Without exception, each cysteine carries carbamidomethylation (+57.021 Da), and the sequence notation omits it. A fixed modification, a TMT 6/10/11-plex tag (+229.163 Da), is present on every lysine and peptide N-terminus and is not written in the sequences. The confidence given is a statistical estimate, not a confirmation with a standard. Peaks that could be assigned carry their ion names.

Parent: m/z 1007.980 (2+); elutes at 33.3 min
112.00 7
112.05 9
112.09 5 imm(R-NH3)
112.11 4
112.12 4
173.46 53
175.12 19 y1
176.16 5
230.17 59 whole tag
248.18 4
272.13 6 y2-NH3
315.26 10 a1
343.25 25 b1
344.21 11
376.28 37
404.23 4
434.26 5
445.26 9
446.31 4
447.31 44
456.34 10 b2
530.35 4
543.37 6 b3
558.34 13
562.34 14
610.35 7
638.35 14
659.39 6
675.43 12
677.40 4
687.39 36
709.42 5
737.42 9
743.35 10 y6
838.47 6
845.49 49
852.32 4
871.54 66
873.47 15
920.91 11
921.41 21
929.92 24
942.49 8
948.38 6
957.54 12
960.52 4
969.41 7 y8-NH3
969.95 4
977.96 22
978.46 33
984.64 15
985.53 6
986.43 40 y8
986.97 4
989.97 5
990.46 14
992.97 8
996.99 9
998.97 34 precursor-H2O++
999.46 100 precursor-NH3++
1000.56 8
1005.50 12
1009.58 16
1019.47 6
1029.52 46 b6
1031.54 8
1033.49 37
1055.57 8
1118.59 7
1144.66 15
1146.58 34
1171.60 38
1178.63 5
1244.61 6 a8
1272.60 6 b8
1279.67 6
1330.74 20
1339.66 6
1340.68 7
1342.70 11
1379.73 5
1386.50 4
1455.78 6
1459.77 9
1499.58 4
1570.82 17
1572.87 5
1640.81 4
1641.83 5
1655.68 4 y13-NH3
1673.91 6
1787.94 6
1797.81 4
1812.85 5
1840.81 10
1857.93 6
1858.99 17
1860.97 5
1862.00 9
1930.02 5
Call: LISWYDNEFGYSNR with a sodium ion in place of a proton (+21.982 Da) (unlocalised) (40%)
Neutral mass: 2013.945 Da

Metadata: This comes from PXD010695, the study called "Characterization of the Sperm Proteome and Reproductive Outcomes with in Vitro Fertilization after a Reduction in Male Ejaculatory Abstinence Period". Species of origin: Homo sapiens. The sample: material: sperm from semen; clinical group: normal. The peptides come from proteins digested with trypsin. Fragmentation: HCD; instrument: Orbitrap Fusion.